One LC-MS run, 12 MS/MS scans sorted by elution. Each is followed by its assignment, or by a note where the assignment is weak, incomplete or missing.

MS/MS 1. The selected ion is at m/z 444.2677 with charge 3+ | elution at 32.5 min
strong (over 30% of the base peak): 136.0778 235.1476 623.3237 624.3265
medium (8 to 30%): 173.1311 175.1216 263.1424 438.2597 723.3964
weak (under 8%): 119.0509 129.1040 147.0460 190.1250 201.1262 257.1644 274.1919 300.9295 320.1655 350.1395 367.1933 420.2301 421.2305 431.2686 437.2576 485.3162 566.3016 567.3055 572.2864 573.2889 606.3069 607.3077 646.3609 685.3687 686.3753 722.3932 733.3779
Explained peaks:
y1-H2O 129.10
y5 431.27
parent-H2O^3 438.26
b5 485.32
y8 646.36
Best candidate: SKVAVVTGSAGGLGK
Confidence: low, 60%

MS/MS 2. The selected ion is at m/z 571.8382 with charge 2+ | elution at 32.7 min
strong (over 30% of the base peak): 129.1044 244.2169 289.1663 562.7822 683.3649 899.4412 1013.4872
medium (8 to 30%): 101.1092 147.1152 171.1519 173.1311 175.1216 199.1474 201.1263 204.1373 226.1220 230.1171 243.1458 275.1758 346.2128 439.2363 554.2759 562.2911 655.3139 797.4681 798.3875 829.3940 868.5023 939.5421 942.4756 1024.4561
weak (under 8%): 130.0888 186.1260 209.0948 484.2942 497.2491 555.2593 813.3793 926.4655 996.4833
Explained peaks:
immonium K 101.11
y1-H2O 129.10
y1-NH3 130.09
y1 147.12
y2-H2O 186.13
y2 204.14
y3 275.18
y4 346.21
b4 484.29
b7 797.47
b8 868.50
b9 939.54
Best candidate: RIVDAEIAAGK
Confidence: high, 90%
Likely also present: KNTDLMTYR/2 at m/z 571.30, with y1 175.12, y3 439.24, y5 683.36, y7 899.44, y8 1013.49

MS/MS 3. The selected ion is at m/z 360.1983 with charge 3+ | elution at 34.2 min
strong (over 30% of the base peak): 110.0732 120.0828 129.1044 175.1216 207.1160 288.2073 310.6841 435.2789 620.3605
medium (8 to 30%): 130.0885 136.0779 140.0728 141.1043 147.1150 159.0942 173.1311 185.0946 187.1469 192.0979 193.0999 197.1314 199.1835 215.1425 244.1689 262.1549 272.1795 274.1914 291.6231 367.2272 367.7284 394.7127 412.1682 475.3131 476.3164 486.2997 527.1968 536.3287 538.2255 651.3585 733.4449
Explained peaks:
y1-NH3 130.09
y1 147.12
immonium W 159.09
a2 272.18
y4 538.23
Best candidate: LWLKDEM(ox)K
Confidence: high, 90%

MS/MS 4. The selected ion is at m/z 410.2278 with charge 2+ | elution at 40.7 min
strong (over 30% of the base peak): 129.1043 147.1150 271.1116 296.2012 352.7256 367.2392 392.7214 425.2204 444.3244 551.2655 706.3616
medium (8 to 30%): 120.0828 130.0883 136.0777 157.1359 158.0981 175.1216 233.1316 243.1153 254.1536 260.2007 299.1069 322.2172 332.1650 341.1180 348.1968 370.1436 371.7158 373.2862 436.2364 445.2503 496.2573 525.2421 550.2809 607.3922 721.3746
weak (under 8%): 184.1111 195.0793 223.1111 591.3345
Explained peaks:
y1-NH3 130.09
y1 147.12
y2 260.20
b3 332.17
y6 706.36
Best candidate: ISMNNLK
Confidence: high, 95%

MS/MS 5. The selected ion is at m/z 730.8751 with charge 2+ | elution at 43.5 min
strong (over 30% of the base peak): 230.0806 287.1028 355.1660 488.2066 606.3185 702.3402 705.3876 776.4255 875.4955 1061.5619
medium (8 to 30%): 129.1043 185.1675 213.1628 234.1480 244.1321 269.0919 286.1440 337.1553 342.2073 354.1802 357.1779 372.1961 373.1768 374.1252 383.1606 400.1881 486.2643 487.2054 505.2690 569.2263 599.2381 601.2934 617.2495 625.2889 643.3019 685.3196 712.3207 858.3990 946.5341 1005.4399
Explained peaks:
y1-H2O 129.10
b2 230.08
y2 234.15
b3-H2O 269.09
int(GID) 286.14
b3 287.10
a4 372.20
int(VTGD) 373.18
b4-NH3 383.16
b4 400.19
y5 505.27
b6-NH3 569.23
y6 606.32
b7 685.32
y7 705.39
y8 776.43
y9 875.50
y10 946.53
y11 1061.56
Best candidate: DNGIDAVAVTGDVSK
Confidence: very high, 99%

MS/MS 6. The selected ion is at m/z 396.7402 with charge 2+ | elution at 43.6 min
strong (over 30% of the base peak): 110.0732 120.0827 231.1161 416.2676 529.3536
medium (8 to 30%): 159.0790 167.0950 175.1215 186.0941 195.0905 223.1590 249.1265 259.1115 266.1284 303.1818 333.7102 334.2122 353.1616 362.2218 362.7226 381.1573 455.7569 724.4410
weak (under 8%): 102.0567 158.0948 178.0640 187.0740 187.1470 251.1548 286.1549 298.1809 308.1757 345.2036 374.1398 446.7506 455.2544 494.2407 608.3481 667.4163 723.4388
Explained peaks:
immonium F 120.08
y5 608.35
Best candidate: LAFNLSK
Confidence: low, 60%

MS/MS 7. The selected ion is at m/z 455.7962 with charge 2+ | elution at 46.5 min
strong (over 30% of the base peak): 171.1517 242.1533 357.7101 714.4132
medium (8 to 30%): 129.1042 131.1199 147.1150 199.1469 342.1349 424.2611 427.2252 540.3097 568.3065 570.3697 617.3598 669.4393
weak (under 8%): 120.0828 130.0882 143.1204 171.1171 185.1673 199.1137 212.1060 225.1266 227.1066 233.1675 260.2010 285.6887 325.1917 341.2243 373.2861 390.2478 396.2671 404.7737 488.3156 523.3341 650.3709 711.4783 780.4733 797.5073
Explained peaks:
y1-H2O 129.10
y1-NH3 130.09
y1 147.12
b2-NH3 225.13
b2 242.15
y5^2 285.69
int(QVP) 325.19
b3 341.22
int(VPNL) 424.26
y5 570.37
y6 669.44
y7-NH3 780.47
y7 797.51
Best candidate: LQVPNLVK
Confidence: high, 90%
Likely also present: VVPEDLLK/2 at m/z 456.78, with b2 199.15, y2 260.20, y3 373.29, y4 488.32, y5 617.36, y6 714.41

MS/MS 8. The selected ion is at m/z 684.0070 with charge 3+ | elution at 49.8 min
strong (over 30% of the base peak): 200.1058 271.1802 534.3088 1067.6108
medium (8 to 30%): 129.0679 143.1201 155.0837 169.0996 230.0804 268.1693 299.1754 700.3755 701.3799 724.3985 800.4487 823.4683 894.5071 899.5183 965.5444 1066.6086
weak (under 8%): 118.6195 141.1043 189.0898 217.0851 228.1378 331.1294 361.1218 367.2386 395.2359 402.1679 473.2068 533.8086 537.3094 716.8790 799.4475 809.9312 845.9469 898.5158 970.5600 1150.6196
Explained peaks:
b2 230.08
b3 361.12
y13^2 716.88
y15^2 809.93
Best candidate: DNMASVAENLAVHEVHGTR
Confidence: low, 60%

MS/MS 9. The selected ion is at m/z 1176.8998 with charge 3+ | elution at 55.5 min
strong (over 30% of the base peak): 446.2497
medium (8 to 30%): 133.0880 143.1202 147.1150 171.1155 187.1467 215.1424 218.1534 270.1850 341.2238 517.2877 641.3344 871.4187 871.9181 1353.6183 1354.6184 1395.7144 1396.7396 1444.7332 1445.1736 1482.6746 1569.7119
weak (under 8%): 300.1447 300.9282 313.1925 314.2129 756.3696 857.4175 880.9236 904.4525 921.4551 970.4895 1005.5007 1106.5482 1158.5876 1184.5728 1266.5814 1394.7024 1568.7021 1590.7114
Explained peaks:
a2 143.12
y1 147.12
b2 171.12
b3 270.19
b4 341.22
b7 641.33
y6 756.37
y7 857.42
y8 970.49
Best candidate: AVVAANDPFNYGYLDNSEGVTM(ox)DVITDHDIEK
Confidence: low, 60%
Likely also present: TIVYNVNHSELDGSETVVSGASC(cam)TTNC(cam)LAPMAK/3 at m/z 1175.90, with b2 215.14, y2 218.15, b3 314.21, y4 446.25, y5 517.29, y8 904.45, y9 1005.50, y10 1106.55, y11 1266.58, y12 1353.62, y15 1568.70

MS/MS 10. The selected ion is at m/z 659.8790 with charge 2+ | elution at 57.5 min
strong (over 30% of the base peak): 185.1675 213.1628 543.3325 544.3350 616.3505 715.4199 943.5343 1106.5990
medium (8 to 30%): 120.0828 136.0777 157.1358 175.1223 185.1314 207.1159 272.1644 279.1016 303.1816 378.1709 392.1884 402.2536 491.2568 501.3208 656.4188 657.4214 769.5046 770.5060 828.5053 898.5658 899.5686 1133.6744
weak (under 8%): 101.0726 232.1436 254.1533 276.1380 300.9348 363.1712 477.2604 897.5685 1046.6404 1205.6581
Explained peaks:
immonium Y 136.08
y1 175.12
a2 185.17
b2 213.16
y2 232.14
int(YD) 279.10
y3 303.18
int(VYD) 378.17
int(YDI) 392.19
y4 402.25
b4 491.26
y5 501.32
y6 616.35
y7 715.42
y8 828.51
y9 943.53
y10 1106.60
Best candidate: IVYDIVDVVAGR
Confidence: very high, 99%
Likely also present: LASFQLIPISAR/2 at m/z 658.40, with b2 185.13, b3 272.16, y5 543.33, y6 656.42, y7 769.50, y8 897.57

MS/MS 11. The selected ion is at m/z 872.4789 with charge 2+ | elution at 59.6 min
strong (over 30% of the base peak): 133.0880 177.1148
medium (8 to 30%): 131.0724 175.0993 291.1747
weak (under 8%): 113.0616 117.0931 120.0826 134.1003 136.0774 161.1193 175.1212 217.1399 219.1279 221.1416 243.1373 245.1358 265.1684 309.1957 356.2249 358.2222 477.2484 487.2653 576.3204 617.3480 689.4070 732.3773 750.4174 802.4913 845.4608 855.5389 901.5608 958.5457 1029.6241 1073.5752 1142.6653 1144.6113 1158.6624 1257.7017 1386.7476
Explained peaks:
y1 175.12
a2 217.14
b2 245.14
b3 358.22
b4 487.27
y5 617.35
y6 732.38
y13^2 750.42
y7 845.46
y8 958.55
y9 1073.58
y10 1144.61
y11 1257.70
y12 1386.75
Best candidate: MLLEIADLIDANKER
Confidence: high, 90%

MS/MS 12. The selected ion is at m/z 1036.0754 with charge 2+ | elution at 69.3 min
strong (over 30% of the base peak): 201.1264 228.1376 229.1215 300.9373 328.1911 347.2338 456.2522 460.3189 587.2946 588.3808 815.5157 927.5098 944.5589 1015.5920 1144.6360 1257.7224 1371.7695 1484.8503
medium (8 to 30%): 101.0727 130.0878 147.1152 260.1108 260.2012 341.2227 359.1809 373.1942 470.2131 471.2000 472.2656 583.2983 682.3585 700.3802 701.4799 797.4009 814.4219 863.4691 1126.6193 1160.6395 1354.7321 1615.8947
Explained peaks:
immonium Q 101.07
y1-NH3 130.09
y1 147.12
a2 201.13
int(VQ) 228.14
b2 229.12
int(QM) 260.11
y2 260.20
b3 328.19
int(IVQ) 341.22
y3 347.23
int(VQM) 359.18
int(QML) 373.19
b4 456.25
y4 460.32
int(IVQM) 472.27
b5 587.29
y5 588.38
b6 700.38
b7-NH3 797.40
b7 814.42
y7 815.52
y15-H2O^2 863.47
b8 927.51
y8 944.56
y9 1015.59
y10-H2O 1126.62
y10 1144.64
y11 1257.72
y12-NH3 1354.73
y12 1371.77
y13 1484.85
y14 1615.89
Best candidate: DIVQMLNLEAENIQLSLK
Confidence: very high, 99%

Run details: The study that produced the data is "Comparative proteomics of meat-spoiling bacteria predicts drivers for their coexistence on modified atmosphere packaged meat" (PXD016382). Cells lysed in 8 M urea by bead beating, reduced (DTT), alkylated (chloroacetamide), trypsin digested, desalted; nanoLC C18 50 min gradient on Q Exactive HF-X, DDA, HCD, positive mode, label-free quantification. The sample: material: bacterial cells; medium: meat simulation medium; time: exponential growth phase. For digestion, trypsin was used. Instrument: Q Exactive HF-X, HCD.